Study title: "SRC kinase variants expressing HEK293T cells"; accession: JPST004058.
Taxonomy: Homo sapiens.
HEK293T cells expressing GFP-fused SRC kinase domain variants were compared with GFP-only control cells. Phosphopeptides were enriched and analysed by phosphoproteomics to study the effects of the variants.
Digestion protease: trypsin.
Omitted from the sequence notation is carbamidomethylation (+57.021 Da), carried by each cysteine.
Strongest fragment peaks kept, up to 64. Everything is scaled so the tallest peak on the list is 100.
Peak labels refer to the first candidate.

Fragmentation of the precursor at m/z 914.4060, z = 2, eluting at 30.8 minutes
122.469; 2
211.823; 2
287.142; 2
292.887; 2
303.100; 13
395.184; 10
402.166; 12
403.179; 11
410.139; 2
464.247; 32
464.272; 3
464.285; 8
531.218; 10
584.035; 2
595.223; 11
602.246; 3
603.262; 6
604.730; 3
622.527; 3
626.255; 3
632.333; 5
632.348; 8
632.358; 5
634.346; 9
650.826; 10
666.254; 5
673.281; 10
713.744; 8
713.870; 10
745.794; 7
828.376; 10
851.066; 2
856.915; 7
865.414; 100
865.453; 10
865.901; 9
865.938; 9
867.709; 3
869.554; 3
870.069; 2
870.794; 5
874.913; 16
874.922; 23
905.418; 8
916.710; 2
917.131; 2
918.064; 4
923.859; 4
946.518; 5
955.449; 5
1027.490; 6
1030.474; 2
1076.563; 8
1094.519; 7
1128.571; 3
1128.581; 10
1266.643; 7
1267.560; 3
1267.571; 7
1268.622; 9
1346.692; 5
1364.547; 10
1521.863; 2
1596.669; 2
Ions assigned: 464.247 y4, 632.333 y6, 303.100 b2, 402.166 b3, 602.246 b5, 673.281 b6, 1364.547 b12, 1128.581 y11-98, 865.414 precursor-98^2
Best hit: (ac)-MEVEAAEARS(ph)PAPGYK
Match confidence: confident, 99%
PTMs: acetylation on the N-terminus and phosphorylation on S10 | Molecular formula: C75H119N20O29PS | Calculated monoisotopic mass: 1826.7910 Da | Bonds covered: 6 of 15 | Species: Homo sapiens | Measured neutral mass: 1826.797 Da